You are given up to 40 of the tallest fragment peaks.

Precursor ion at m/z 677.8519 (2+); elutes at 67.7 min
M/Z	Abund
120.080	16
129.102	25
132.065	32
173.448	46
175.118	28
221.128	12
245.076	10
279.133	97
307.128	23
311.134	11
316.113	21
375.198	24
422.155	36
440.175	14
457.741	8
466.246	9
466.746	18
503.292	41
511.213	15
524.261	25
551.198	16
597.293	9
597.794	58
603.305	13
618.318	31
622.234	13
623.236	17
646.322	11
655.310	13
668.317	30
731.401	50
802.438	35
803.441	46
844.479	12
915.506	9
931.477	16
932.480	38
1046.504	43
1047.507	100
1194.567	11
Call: (-17.03)-QAQEAIKVEAER 99%
Modifications: cyclisation to pyroglutamate on the N-terminus
Precursor error: +0.3 ppm
Backbone bonds with an ion: 7 of 11
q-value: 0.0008
Protein: Uncharacterized protein (CLOSTASPAR_05913, C0D9G3)
Position in protein: 19-30
Protein's organism: [Clostridium] asparagiforme
Observed mass: 1353.689 Da
Interpreted peaks: 175.118 y1; 311.134 b3; 375.198 y3; 440.175 b4; 511.213 b5; 603.305 y5; 731.401 y6; 844.479 y7

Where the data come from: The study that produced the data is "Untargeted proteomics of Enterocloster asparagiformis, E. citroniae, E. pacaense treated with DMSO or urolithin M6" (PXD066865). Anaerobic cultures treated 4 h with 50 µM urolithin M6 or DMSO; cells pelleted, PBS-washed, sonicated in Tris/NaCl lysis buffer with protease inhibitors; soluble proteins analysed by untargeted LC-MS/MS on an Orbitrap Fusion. Proteins were cut into peptides with trypsin. Acquisition was done on Orbitrap Fusion.